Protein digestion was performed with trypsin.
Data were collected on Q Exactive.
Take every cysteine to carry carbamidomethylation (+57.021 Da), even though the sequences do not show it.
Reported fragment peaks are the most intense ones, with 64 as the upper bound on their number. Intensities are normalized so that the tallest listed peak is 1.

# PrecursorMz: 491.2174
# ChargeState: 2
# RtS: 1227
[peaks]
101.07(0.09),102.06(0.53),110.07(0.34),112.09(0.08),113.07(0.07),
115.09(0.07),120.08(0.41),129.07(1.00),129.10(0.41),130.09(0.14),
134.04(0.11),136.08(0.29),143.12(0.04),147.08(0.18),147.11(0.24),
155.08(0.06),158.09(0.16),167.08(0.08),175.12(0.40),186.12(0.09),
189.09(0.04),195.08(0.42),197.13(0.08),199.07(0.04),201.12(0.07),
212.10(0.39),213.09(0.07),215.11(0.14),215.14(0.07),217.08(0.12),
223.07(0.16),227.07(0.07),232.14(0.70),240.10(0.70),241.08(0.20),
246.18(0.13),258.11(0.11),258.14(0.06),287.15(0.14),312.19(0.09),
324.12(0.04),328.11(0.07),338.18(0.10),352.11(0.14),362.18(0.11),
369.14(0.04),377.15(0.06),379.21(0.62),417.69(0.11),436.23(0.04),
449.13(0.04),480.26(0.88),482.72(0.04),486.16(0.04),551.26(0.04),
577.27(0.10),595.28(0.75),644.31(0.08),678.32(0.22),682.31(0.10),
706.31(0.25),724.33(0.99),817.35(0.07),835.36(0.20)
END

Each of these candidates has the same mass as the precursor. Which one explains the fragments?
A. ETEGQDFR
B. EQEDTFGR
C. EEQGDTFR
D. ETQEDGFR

Answer: B
The b and y ions that match come to 1 for A, 7 for B, 2 for C and 2 for D.

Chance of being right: 99%
Assignments:
175.12  y1
232.14  y2
379.21  y3
480.26  y4
595.28  y5
724.33  y6
258.11  b2
158.09  y1-NH3
215.11  y2-NH3
362.18  y3-NH3
577.27  y5-H2O
706.31  y6-H2O
835.36  y7-NH3
417.69  y7-H2O++
240.10  b2-H2O
241.08  b2-NH3
369.14  b3-H2O
102.06  a1
189.09  DT-CO internal
199.07  DT-H2O internal
217.08  DT internal
101.07  Q immonium
112.09  R-NH3 immonium
120.08  F immonium